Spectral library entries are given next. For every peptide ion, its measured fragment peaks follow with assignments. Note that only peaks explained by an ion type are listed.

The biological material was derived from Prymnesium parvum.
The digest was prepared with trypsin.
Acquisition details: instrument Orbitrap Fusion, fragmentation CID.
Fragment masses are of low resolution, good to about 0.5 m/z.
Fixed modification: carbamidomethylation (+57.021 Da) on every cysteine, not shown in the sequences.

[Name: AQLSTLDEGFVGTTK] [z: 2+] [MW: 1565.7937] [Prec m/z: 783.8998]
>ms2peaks
684.4, 1.00 <y13++>
774.9, 0.78 <precursor-H2O++>
953.3, 0.18 <y9+>
406.1, 0.13 <y4+>
1167.6, 0.13 <y11+>
1367.7, 0.12 <y13+>
709.5, 0.12 <y7+>
1254.6, 0.12 <y12+>
1066.5, 0.11 <y10+>
838.4, 0.10 <y8+>
858.2, 0.08 <b8+>
675.3, 0.07 <y13-H2O++>
614.4, 0.07 <b6+>
1161.5, 0.06 <b11+>
483.3, 0.06 <b5-H2O+>
Reliability: 0.99

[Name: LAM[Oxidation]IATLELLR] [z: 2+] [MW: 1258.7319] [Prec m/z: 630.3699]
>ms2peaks
744.5, 1.00 <y6+>
516.3, 0.94 <b5+>
530.4, 0.93 <y4+>
815.6, 0.81 <y7+>
332.2, 0.75 <b3+>
288.2, 0.62 <y2+>
643.4, 0.60 <y5+>
445.3, 0.59 <b4+>
401.3, 0.53 <y3+>
928.6, 0.45 <y8+>
712.4, 0.32 <b7-H2O+>
617.4, 0.30 <b6+>
730.5, 0.24 <b7+>
417.2, 0.22 <a4+>
446.3, 0.22 <b4+ isotope>
538.2, 0.20 <y9++>
972.6, 0.15 <b9+>
402.2, 0.14 <y3+ isotope>
599.5, 0.13 <b6-H2O+>
1068.6, 0.10 <b10-NH3+>
859.6, 0.10 <b8+>
Reliability: 0.99

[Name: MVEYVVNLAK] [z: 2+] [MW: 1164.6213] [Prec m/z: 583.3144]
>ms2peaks
935.6, 1.00 <y8+>
936.5, 0.56 <y8+ isotope>
806.5, 0.41 <y7+>
203.1, 0.40 <a2+>
544.4, 0.39 <y5+>
231.1, 0.37 <b2+>
445.3, 0.29 <y4+>
360.2, 0.28 <b3+>
643.5, 0.27 <y6+>
622.3, 0.21 <b5+>
807.5, 0.20 <y7+ isotope>
721.4, 0.18 <b6+>
523.2, 0.15 <b4+>
545.4, 0.11 <y5+ isotope>
644.4, 0.10 <y6+ isotope>
1019.5, 0.08 <b9+>
574.3, 0.08 <precursor-H2O++>
623.3, 0.07 <b5+ isotope>
1034.6, 0.06 <y9+>
1020.5, 0.06 <b9+ isotope>
468.3, 0.04 <y8++>
331.2, 0.04 <y3+>
446.2, 0.04 <y4+ isotope>
218.1, 0.04 <y2+>
948.5, 0.04 <b8+>
495.2, 0.04 <a4+>
361.2, 0.04 <b3+ isotope>
722.2, 0.03 <b6+ isotope>
835.4, 0.03 <b7+>
594.3, 0.03 <a5+>
949.6, 0.02 <b8+ isotope>
428.3, 0.02 <y4-NH3+>
Reliability: 0.99

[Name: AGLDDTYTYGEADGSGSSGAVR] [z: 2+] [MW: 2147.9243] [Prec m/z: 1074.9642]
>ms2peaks
1149.6, 1.00 <y13+>
1413.6, 0.63 <y15+>
1000.5, 0.50 <b9+>
777.4, 0.49 <y9+>
963.5, 0.48 <y11+>
1576.6, 0.48 <y16+>
1065.8, 0.38 <precursor-H2O++>
1312.5, 0.30 <y14+>
1186.5, 0.22 <b11+>
633.4, 0.22 <y7+>
892.6, 0.21 <y10+>
1057.4, 0.20 <b10+>
819.3, 0.20 <b8-H2O+>
982.5, 0.15 <b9-H2O+>
1792.7, 0.15 <y18+>
1168.4, 0.15 <b11-H2O+>
720.5, 0.14 <y8+>
1257.5, 0.11 <b12+>
402.1, 0.11 <y4+>
Reliability: 0.99